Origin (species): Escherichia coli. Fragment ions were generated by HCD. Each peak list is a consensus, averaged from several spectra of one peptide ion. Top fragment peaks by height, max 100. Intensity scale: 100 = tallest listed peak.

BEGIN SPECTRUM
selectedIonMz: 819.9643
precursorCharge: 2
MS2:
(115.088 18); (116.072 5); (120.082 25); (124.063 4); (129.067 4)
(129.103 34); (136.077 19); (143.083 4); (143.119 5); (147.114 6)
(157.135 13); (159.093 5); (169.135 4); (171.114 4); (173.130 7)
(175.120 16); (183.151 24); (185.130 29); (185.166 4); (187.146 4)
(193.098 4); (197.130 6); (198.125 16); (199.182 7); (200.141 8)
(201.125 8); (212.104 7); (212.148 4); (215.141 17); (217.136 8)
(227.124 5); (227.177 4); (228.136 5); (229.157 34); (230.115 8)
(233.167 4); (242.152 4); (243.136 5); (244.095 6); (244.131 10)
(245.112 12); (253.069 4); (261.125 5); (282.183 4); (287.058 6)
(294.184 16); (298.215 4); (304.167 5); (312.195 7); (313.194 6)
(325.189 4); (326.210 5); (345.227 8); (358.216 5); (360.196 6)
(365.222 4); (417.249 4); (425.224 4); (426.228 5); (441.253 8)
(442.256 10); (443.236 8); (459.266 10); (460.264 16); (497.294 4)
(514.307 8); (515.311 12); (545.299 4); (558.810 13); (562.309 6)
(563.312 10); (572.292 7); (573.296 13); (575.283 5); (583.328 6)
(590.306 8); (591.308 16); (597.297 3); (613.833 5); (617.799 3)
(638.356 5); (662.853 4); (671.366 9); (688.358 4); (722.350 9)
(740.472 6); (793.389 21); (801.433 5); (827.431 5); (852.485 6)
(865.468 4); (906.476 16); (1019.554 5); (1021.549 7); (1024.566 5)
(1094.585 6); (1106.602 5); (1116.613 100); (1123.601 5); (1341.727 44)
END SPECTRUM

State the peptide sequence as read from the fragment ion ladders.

The precursor at m/z 819.9643, charge 2+, has a neutral mass of 1637.914 Da.

The y-ion series, read from the C-terminus, with a start of 19.018 (water plus a proton):
y1 175.120: +156.102 = R
y3 345.227: +170.107 = maybe A + V, or G + L/I; order not shown
y5 575.283: +230.056 = a gap consistent with D + D
y6 722.350: +147.067 = F
y7 793.389: +71.039 = A
y8 906.476: +113.087 = L/I
y9 1019.554: +113.078 = L/I
y10 1116.613: +97.059 = P
y12 1341.727: +225.114 = maybe P + Q; order not shown
Last y ion to whole peptide (MH+): 297.19 = an unread stretch

Here is the b series, read from the N-terminus and starting from a proton (1.007):
b2 185.130: +184.123 = maybe A + L/I; order not shown
b3 298.215: +113.085 = L/I

Putting the steps together: <184.123>L<225.114>PLLAF<230.056><170.107>R. This is not a full sequence. L stands for leucine or isoleucine, which have the same mass.

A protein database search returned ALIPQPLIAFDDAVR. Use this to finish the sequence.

184.123: AL, 184.121 by calculation
225.114: PQ, 225.111 by calculation
230.056: DD, 230.054 by calculation
170.107: AV, 170.106 by calculation
Its calculated mass is 1637.914 Da, and the precursor gives 1637.914.

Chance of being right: 99%
Matched peaks:
ion	m/z
imm. F	120.082
a2	157.135
y1	175.120
b2	185.130
b3	298.215
y3	345.227
y10²⁺	558.810
y5	575.283
y11-H2O²⁺	613.833
y12-NH3²⁺	662.853
y12²⁺	671.366
y6	722.350
y7	793.389
y8	906.476
y9	1019.554
y10	1116.613
y12	1341.727